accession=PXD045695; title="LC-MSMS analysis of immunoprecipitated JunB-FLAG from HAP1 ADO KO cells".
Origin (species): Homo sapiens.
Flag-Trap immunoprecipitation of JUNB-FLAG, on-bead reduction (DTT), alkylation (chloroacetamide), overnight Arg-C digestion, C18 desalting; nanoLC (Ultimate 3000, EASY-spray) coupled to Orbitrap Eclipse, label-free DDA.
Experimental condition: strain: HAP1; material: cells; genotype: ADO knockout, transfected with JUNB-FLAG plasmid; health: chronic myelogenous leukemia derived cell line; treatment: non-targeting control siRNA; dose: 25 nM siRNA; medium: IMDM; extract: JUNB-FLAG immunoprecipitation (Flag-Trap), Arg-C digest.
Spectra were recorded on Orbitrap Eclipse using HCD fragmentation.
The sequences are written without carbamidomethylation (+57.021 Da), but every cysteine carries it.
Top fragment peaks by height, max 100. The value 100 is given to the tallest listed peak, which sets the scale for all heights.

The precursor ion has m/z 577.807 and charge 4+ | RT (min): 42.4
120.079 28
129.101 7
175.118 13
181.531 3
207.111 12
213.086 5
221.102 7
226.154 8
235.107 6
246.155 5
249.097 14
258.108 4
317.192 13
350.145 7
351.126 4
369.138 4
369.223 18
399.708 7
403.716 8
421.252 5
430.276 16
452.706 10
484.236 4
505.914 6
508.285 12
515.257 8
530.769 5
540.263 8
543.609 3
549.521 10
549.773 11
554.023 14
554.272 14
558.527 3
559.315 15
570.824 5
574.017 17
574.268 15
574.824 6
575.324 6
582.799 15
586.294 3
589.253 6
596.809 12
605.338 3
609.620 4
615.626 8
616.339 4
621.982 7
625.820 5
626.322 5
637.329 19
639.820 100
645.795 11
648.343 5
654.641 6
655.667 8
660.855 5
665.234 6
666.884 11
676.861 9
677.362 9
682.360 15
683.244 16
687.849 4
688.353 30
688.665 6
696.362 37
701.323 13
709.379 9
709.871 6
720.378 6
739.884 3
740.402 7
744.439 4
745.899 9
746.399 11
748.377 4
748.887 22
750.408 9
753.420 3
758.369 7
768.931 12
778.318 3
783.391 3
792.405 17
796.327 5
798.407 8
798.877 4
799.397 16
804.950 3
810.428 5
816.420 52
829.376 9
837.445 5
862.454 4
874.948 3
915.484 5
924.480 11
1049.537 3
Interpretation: RESAAADAGFALFEKKGALAER
Certainty: fairly high
Next best: none in contention
Modified residues: none
Chemical formula: C101H162N30O32
Intensity explained: 15%
Cleavages seen: 12 of 21
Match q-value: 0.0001
Precursor neutral mass: 2307.199 Da
Matched peaks: 175.12 [y1], 559.32 [y5], 616.34 [y6], 744.44 [y7], 574.82 [y10^2], 421.25 [y11^3], 666.88 [y12^2], 768.93 [y14^2], 515.26 [b5], 586.29 [b6], 701.32 [b7], 829.38 [b9], 924.48 [y18-NH3^2], 120.08 [Imm-F], 575.32 [y10^2 iso1]
Likely interfering peptide: FAGAHLRPEGQNLVQEELAAR [z=4] - 246.16 [y2], 317.19 [y3], 430.28 [y4], 753.42 [b7], 816.42 [y7], 915.48 [y8]